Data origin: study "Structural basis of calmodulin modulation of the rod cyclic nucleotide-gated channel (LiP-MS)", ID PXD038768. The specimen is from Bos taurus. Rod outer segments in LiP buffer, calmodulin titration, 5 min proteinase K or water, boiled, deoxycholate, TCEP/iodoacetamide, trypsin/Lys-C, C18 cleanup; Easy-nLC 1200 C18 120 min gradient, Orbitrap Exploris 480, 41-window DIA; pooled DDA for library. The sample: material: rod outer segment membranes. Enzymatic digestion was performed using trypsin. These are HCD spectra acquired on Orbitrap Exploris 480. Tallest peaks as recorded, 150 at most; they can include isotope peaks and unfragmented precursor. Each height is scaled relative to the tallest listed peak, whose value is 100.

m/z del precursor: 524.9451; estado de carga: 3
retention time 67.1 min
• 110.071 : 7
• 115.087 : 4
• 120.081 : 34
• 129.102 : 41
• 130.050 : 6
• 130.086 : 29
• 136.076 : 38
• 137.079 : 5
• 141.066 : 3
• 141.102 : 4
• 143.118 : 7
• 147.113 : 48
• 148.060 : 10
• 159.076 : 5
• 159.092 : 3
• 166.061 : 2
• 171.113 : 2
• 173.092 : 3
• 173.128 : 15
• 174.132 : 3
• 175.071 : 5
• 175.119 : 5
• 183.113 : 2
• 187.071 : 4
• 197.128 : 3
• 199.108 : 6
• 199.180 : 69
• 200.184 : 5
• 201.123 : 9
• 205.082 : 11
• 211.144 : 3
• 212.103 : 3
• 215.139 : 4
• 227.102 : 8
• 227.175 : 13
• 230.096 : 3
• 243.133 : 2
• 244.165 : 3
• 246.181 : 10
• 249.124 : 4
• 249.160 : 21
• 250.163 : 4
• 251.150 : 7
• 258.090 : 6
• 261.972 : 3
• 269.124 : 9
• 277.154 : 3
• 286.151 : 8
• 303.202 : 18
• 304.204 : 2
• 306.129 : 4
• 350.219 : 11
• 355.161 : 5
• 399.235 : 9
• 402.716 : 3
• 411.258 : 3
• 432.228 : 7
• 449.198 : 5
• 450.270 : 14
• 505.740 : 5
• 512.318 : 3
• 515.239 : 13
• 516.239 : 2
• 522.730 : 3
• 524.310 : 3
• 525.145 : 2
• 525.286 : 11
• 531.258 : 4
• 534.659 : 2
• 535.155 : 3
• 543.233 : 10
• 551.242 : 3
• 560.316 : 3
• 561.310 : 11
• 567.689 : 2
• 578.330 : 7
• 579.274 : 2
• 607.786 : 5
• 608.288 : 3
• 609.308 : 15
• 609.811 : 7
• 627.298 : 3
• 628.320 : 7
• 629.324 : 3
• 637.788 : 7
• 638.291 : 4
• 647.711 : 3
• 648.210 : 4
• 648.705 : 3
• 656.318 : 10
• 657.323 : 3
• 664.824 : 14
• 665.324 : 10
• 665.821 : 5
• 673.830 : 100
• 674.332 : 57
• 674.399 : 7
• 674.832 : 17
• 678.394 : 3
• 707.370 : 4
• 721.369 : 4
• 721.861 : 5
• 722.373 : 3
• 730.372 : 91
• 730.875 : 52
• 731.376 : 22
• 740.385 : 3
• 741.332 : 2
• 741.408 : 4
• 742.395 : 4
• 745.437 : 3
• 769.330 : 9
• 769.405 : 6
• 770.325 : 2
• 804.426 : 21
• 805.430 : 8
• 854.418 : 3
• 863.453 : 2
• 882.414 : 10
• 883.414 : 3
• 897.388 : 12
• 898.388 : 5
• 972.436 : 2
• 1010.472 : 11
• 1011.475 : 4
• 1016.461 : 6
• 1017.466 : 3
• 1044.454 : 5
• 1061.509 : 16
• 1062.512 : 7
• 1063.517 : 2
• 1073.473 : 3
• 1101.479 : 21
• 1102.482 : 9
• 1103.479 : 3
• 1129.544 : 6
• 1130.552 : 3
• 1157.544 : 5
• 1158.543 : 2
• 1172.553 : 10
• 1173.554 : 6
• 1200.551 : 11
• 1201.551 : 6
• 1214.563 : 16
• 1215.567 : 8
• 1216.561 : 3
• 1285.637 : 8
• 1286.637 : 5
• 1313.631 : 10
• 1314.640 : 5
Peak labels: 147.113 [y1]; 246.181 [y2]; 303.202 [y3]; 450.270 [y4]; 578.330 [y5]; 707.370 [y6]; 804.426 [y7]; 402.716 [y7 2+]; 1061.509 [y9]; 531.258 [y9 2+]; 609.308 [y10 2+]; 673.830 [y11 2+]; 730.372 [y12 2+]; 227.175 [b2]; 512.318 [b4]; 769.405 [b6]; 129.102 [y1-H2O]; 130.086 [y1-NH3]; 664.824 [y11-H2O 2+]; 721.369 [y12-H2O 2+]; 721.861 [y12-NH3 2+]; 627.298 [b10-NH3 2+]; 199.180 [a2]; 741.408 [a6]; 199.108 [int(PE-CO)]; 215.139 [int(LE-CO)]; 227.102 [int(PE)]; 230.096 [int(PC(cam)-CO)]; 243.133 [int(LE)]; 258.090 [int(PC(cam))]; 286.151 [int(ER)]; 355.161 [int(PEQ)]; 399.235 [int(LER)]; 543.233 [int(ERPC(cam))]; 120.081 [imm(F)]; 200.184 [a2 isotope]; 304.204 [y3 isotope]; 609.811 [y10 2+ isotope]; 665.324 [y11-H2O 2+ isotope]; 665.821 [y11-H2O 2+ 2nd isotope]; 674.332 [y11 2+ isotope]; 674.832 [y11 2+ 2nd isotope]; 730.875 [y12 2+ isotope]; 731.376 [y12 2+ 2nd isotope]; 805.430 [y7 isotope]; 1062.512 [y9 isotope]; 1063.517 [y9 2nd isotope]
Top candidate: LLERPC(cam)PEQFGVK (0.99)
Modified residues: carbamidomethylation on C6; Chemical formula: C70H113N19O20S; Calculated monoisotopic mass: 1571.8130 Da; Explained intensity: 58%; Bonds covered: 11 of 12; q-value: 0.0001; Protein's organism: Bos taurus; Observed mass: 1571.813 Da; Residues whose order the peaks leave open: P5-C6